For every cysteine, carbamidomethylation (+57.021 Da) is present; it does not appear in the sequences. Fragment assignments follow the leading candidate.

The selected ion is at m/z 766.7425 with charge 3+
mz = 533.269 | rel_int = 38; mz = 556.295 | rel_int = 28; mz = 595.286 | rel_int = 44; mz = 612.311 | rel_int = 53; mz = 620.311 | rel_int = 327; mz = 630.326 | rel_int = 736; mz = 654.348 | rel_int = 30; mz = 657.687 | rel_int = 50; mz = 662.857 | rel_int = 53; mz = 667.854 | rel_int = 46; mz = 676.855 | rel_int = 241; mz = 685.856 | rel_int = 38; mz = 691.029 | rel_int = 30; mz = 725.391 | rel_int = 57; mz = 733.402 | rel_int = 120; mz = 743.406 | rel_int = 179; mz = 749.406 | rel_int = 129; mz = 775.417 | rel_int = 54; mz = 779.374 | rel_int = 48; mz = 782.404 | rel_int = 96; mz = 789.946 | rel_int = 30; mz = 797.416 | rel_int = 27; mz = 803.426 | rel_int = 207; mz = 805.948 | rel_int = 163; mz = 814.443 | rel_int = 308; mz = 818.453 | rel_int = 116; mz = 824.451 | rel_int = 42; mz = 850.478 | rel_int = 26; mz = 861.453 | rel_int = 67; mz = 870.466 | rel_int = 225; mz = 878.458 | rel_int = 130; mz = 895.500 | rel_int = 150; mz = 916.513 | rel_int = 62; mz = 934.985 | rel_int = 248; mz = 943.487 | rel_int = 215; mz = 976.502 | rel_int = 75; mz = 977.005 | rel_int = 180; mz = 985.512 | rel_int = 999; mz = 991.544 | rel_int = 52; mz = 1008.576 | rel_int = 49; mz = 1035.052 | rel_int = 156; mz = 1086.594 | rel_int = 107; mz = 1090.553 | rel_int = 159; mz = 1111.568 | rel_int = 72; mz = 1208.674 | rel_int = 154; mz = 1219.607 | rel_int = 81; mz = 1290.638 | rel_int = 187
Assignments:
y4 533.27
y5-H2O 612.31
y5 630.33
b6 654.35
y6-H2O 725.39
y6 743.41
y7-NH3 797.42
y7 814.44
b8 895.50
y16-H2O++ 934.99
y8 943.49
b9 1008.58
y9 1090.55
b11 1208.67
y10 1219.61
y11 1290.64
Leading candidate: GILQQNQIIAEFEALPEQTR - 99%
Molecular formula: C101H164N28O33
Intensity explained: 40%
Bond coverage: 10 of 19
Protein: Sucrose synthase 1 (SUS1, P49040)
Protein positions: 42-61
Neutral mass: 2297.206 Da
Stretches of unproven order: G1-N6, Q7-I8, E17-R20

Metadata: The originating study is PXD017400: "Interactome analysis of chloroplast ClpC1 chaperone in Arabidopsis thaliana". Species sampled: Arabidopsis thaliana. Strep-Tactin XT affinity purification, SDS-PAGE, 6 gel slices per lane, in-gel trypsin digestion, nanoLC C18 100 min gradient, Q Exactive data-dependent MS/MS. Recorded for this sample: material: rosette leaf, StrepTactin affinity eluate. Digested with trypsin. Mass spectrometer: Q Exactive.